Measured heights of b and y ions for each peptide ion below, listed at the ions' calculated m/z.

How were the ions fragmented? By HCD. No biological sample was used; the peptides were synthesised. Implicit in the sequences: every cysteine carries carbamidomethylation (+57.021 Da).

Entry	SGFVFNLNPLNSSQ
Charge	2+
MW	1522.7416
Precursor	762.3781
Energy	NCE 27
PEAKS
{645.320, 100%} y(6)
{147.076, 51%} y(1)
{292.129, 47%} b(3)
{234.108, 32%} y(2)
{759.363, 26%} y(7)
{765.393, 24%} b(7)
{391.198, 23%} b(4)
{879.436, 20%} b(8)
{321.140, 15%} y(3)
{435.183, 14%} y(4)
{538.266, 11%} b(5)
{652.309, 8%} b(6)
{1133.559, 7%} y(10)
{1089.573, 6%} b(10)
{1290.648, 5%} b(12)
{986.490, 5%} y(9)
{1203.616, 4%} b(11)
{548.267, 3%} y(5)
{1377.680, 3%} b(13)
{872.447, 3%} y(8)
{976.489, 3%} b(9)
{1232.627, 1%} y(11)
{145.061, 1%} b(2)

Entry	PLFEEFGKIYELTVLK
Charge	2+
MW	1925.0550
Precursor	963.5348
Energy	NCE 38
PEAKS
{211.144, 100%} b(2)
{260.197, 43%} y(2)
{147.113, 40%} y(1)
{358.213, 26%} b(3)
{616.298, 26%} b(5)
{487.255, 20%} b(4)
{460.313, 15%} y(4)
{763.366, 15%} b(6)
{865.503, 12%} y(7)
{573.397, 12%} y(5)
{359.265, 11%} y(3)
{978.587, 10%} y(8)
{948.483, 9%} b(8)
{1163.703, 9%} y(10)
{1061.567, 7%} b(9)
{820.388, 7%} b(7)
{1353.672, 6%} b(11)
{702.440, 6%} y(6)

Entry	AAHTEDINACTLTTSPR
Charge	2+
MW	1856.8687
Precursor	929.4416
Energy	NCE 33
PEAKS
{280.140, 100%} b(3)
{1120.542, 95%} y(10)
{1578.743, 87%} y(14)
{858.404, 78%} y(15)²⁺
{1477.695, 71%} y(13)
{1348.653, 65%} y(12)
{1233.626, 50%} y(11)
{625.258, 48%} b(6)
{1006.499, 42%} y(9)
{935.461, 37%} y(8)
{381.188, 37%} b(4)
{561.299, 28%} y(5)
{510.231, 23%} b(5)
{738.342, 21%} b(7)
{775.431, 18%} y(7)
{359.204, 16%} y(3)
{272.172, 16%} y(2)
{674.383, 16%} y(6)
{460.251, 14%} y(4)
{893.923, 13%} y(16)²⁺
{617.316, 13%} y(11)²⁺
{175.119, 13%} y(1)
{923.422, 12%} b(9)
{852.385, 12%} b(8)
{1297.584, 6%} b(12)
{739.351, 4%} y(13)²⁺
{1083.452, 3%} b(10)
{1184.500, 3%} b(11)

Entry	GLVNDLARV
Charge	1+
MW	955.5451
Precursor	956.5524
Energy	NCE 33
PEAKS
{458.309, 100%} y(4)
{839.473, 20%} b(8)
{499.251, 18%} b(5)
{270.181, 12%} b(3)
{573.336, 10%} y(5)
{345.224, 8%} y(3)
{274.187, 7%} y(2)
{612.335, 6%} b(6)
{171.113, 6%} b(2)
{683.372, 5%} b(7)
{687.378, 4%} y(6)
{384.224, 3%} b(4)
{786.447, 3%} y(7)
{899.531, 2%} y(8)

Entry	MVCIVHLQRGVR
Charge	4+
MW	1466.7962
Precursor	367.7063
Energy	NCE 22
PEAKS
{413.236, 100%} y(10)³⁺
{446.259, 63%} y(11)³⁺
{482.794, 53%} y(8)²⁺
{539.336, 47%} y(9)²⁺
{619.351, 31%} y(10)²⁺
{433.259, 26%} y(7)²⁺
{364.730, 11%} y(6)²⁺
{231.116, 5%} b(2)
{289.175, 3%} y(7)³⁺
{359.893, 3%} y(9)³⁺
{308.188, 2%} y(5)²⁺
{175.119, 2%} y(1)
{322.198, 2%} y(8)³⁺
{391.147, 1%} b(3)
{331.209, 1%} y(3)
{504.231, 1%} b(4)
{244.159, 1%} y(4)²⁺
{370.683, 1%} b(6)²⁺
{728.453, 1%} y(6)

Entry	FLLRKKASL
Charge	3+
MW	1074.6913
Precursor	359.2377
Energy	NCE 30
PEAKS
{464.819, 100%} y(8)²⁺
{408.277, 89%} y(7)²⁺
{351.735, 16%} y(6)²⁺
{219.134, 13%} y(2)
{132.102, 12%} y(1)
{702.462, 8%} y(6)
{815.546, 6%} y(7)
{261.160, 4%} b(2)
{429.290, 3%} b(7)²⁺
{472.806, 3%} b(8)²⁺
{546.361, 2%} y(5)
{393.771, 2%} b(6)²⁺
{418.266, 2%} y(4)
{658.440, 2%} b(5)
{290.171, 1%} y(3)
{786.535, 1%} b(6)
{530.345, 1%} b(4)

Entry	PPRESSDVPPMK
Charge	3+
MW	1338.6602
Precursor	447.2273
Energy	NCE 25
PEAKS
{621.811, 100%} y(11)²⁺
{385.177, 44%} b(7)²⁺
{472.259, 33%} y(4)
{434.712, 30%} b(8)²⁺
{483.238, 23%} b(9)²⁺
{147.113, 19%} y(1)
{868.416, 16%} b(8)
{531.764, 12%} b(10)²⁺
{769.348, 12%} b(7)
{571.327, 12%} y(5)
{597.285, 9%} b(11)²⁺
{236.633, 9%} y(4)²⁺
{375.206, 6%} y(3)
{686.354, 4%} y(6)
{573.285, 4%} y(10)²⁺
{327.664, 3%} b(6)²⁺
{278.153, 3%} y(2)
{240.632, 1%} b(4)²⁺
{480.257, 1%} b(4)

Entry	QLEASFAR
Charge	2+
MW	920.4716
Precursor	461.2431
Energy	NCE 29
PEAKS
{680.336, 100%} y(6)
{551.294, 74%} y(5)
{480.257, 52%} y(4)
{393.224, 23%} y(3)
{246.156, 16%} y(2)
{175.119, 14%} y(1)
{793.420, 11%} y(7)
{242.150, 9%} b(2)
{240.632, 5%} y(4)²⁺
{371.193, 2%} b(3)

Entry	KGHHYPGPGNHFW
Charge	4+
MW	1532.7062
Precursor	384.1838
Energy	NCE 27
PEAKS
{389.193, 100%} b(7)²⁺
{205.097, 39%} y(1)
{312.156, 38%} b(5)²⁺
{460.242, 23%} b(4)
{623.305, 19%} b(5)
{660.289, 18%} y(5)
{489.224, 10%} y(3)
{352.166, 10%} y(2)
{323.183, 9%} b(3)
{606.273, 7%} y(10)²⁺
{360.682, 6%} b(6)²⁺
{757.342, 5%} y(6)
{603.267, 5%} y(4)
{523.252, 4%} b(10)²⁺
{230.624, 3%} b(4)²⁺
{814.363, 3%} y(7)

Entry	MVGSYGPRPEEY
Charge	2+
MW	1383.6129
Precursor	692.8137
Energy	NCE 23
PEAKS
{1154.511, 100%} y(10)
{693.320, 99%} y(5)
{692.307, 72%} b(7)
{847.394, 50%} y(7)
{231.116, 38%} b(2)
{1010.458, 30%} y(8)
{790.373, 24%} y(6)
{848.408, 23%} b(8)
{602.277, 15%} b(11)²⁺
{1097.490, 12%} y(9)
{627.293, 10%} y(11)²⁺
{375.170, 10%} b(4)
{537.219, 10%} y(4)
{1253.580, 9%} y(11)
{577.759, 8%} y(10)²⁺
{288.138, 8%} b(3)
{538.233, 7%} b(5)
{182.081, 6%} y(1)
{1074.504, 6%} b(10)
{595.254, 4%} b(6)
{311.124, 1%} y(2)

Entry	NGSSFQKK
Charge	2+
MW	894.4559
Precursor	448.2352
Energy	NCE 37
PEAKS
{781.420, 100%} y(7)
{637.367, 96%} y(5)
{275.208, 76%} y(2)
{172.072, 64%} b(2)
{147.113, 63%} y(1)
{550.335, 56%} y(4)
{724.399, 49%} y(6)
{391.214, 41%} y(7)²⁺
{403.266, 30%} y(3)
{362.703, 26%} y(6)²⁺
{319.187, 24%} y(5)²⁺
{259.104, 21%} b(3)
{275.671, 7%} y(4)²⁺

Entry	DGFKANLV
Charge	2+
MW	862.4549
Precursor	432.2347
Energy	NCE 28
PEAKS
{633.299, 100%} b(6)
{118.086, 59%} y(1)
{746.383, 40%} b(7)
{519.256, 14%} b(5)
{231.170, 12%} y(2)
{544.345, 11%} y(5)
{173.056, 9%} b(2)
{691.414, 7%} y(6)
{448.219, 5%} b(4)
{320.124, 4%} b(3)
{317.153, 3%} b(6)²⁺
{748.435, 2%} y(7)
{373.695, 1%} b(7)²⁺
{416.250, 1%} y(4)
{346.211, 1%} y(6)²⁺

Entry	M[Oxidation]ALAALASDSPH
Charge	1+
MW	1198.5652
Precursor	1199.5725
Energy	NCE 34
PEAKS
{253.130, 100%} y(2)
{156.077, 56%} y(1)
{542.221, 47%} y(5)
{613.258, 40%} y(6)
{332.164, 32%} b(3)
{474.238, 31%} b(5)
{340.162, 30%} y(3)
{403.201, 25%} b(4)
{726.342, 23%} y(7)
{455.188, 20%} y(4)
{219.080, 17%} b(2)
{797.379, 15%} y(8)
{587.322, 15%} b(6)
{981.500, 11%} y(10)
{868.416, 10%} y(9)
{1052.537, 9%} y(11)
{658.359, 7%} b(7)
{860.418, 3%} b(9)
{947.450, 2%} b(10)